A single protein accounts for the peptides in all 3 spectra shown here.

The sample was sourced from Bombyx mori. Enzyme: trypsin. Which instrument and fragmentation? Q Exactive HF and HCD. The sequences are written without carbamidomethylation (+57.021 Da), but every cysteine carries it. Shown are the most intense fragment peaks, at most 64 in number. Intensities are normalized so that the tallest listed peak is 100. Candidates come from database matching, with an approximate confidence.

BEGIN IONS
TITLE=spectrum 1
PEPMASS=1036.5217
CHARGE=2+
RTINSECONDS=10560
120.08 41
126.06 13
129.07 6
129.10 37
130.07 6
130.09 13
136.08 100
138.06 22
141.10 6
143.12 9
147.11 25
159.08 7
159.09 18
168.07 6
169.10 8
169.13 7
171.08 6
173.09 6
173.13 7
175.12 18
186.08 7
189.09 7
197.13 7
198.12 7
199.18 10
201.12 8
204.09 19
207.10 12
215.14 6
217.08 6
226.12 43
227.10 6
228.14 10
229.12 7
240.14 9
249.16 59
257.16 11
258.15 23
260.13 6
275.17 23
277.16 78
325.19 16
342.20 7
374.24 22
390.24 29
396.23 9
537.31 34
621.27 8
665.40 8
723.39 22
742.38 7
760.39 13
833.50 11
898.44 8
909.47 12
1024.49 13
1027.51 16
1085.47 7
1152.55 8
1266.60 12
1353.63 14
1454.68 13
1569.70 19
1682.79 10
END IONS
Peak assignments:
m/z 147.11: y1+ +K
m/z 275.17: y2+ +Q
m/z 374.24: y3+ +V
m/z 537.31: y4+ +Y
m/z 723.39: y5+ +W
m/z 909.47: y6+ +W
m/z 1024.49: y7+ +D
m/z 1152.55: y8+ +Q
m/z 1266.60: y9+ +N
m/z 1353.63: y10+ +S
m/z 1454.68: y11+ +T
m/z 1569.70: y12+ +D
m/z 1682.79: y13+ +L
m/z 898.44: y14++ +I
m/z 277.16: b2+ +LY
m/z 390.24: b3+ +I
m/z 129.10: y1-H2O+
m/z 130.09: y1-NH3+
m/z 257.16: y2-H2O+
m/z 258.15: y2-NH3+
m/z 249.16: a2+
m/z 1027.51: precursor-H2O++
m/z 171.08: internal TS-H2O
m/z 189.09: internal TS
m/z 201.12: internal LD-CO
m/z 217.08: internal DT
m/z 228.14: internal VQ
m/z 229.12: internal LD
m/z 342.20: internal ILD
m/z 136.08: Imm-Y
m/z 159.09: Imm-W
Interpretation: LYILDTSNQDWWYVQK
Estimated confidence: 99%

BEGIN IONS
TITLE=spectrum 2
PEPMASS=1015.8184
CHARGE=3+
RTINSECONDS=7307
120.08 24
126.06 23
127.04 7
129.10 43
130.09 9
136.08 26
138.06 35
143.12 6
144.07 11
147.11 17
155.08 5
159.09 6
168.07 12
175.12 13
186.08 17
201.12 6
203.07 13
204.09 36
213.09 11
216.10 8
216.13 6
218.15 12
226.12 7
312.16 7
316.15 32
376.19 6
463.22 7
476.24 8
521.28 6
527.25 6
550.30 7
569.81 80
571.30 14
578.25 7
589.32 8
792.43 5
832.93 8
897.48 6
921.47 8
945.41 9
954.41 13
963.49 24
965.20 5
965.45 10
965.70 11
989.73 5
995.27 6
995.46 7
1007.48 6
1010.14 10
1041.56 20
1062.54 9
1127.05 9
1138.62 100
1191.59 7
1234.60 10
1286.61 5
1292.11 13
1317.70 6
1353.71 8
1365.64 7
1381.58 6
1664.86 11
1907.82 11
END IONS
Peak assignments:
m/z 147.11: y1+ +K
m/z 218.15: y2+ +A
m/z 476.24: y4+ +EE
m/z 589.32: y5+ +I
m/z 1041.56: y9+
m/z 521.28: y9++
m/z 1138.62: y10+ +P
m/z 569.81: y10++
m/z 1353.71: y12+ +SQ
m/z 1664.86: y15+ +PDV
m/z 832.93: y15++
m/z 1062.54: y19++
m/z 1127.05: y20++ +E
m/z 1234.60: y22++ +SQ
m/z 1292.11: y23++ +D
m/z 1365.64: y24++ +F
m/z 203.07: b2+ +SD
m/z 316.15: b3+ +L
m/z 463.22: b4+ +F
m/z 578.25: b5+ +D
m/z 1381.58: b12+
m/z 1907.82: b17+
m/z 954.41: b17++
m/z 129.10: y1-H2O+
m/z 130.09: y1-NH3+
m/z 201.12: y2-NH3+
m/z 945.41: b17-H2O++
m/z 1010.14: precursor-NH3+++
m/z 213.09: internal PD
m/z 216.10: internal SQ
m/z 216.13: internal SK
m/z 226.12: internal QP
m/z 312.16: internal PDV
m/z 376.19: internal DLF
m/z 527.25: internal PDVSQ
m/z 550.30: internal PPQNI
m/z 120.08: Imm-F
Interpretation: SDLFDSQEDESKPDVSQPPQNIIEEAK
Estimated confidence: 99%

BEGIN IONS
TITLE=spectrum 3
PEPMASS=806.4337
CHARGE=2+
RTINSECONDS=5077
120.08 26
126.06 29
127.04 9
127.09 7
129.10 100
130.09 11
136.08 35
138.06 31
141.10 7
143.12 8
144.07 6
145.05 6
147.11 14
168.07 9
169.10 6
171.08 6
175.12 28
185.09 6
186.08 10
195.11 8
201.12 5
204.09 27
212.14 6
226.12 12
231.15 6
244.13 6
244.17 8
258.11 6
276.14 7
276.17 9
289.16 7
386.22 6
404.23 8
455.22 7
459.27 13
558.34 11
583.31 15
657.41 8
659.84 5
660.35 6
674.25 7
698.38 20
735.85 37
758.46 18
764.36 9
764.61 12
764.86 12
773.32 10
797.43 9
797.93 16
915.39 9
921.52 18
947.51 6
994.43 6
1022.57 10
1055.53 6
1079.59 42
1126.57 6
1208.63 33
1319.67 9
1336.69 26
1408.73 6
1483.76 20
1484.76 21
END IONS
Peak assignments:
m/z 175.12: y1+ +R
m/z 289.16: y2+ +N
m/z 459.27: y4+ +AV
m/z 558.34: y5+ +V
m/z 657.41: y6+ +V
m/z 758.46: y7+ +T
m/z 921.52: y8+ +Y
m/z 1022.57: y9+ +T
m/z 1079.59: y10+ +G
m/z 1208.63: y11+ +E
m/z 1336.69: y12+ +Q
m/z 1483.76: y13+ +F
m/z 276.17: b2+ +KF
m/z 404.23: b3+ +Q
m/z 1319.67: y12-NH3+
m/z 659.84: y12-H2O++
m/z 386.22: b3-H2O+
m/z 797.43: precursor-H2O++
m/z 201.12: internal TV
m/z 258.11: internal QE
m/z 276.14: internal FQ
m/z 120.08: Imm-F
m/z 136.08: Imm-Y
m/z 660.35: y12-H2O++ isotope
m/z 797.93: precursor-H2O++ isotope
m/z 1484.76: y13+ isotope
Interpretation: KFQEGTYTVVAVNR
Estimated confidence: 99%

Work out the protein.
Hemolin (Bmtitin2, Q8T101).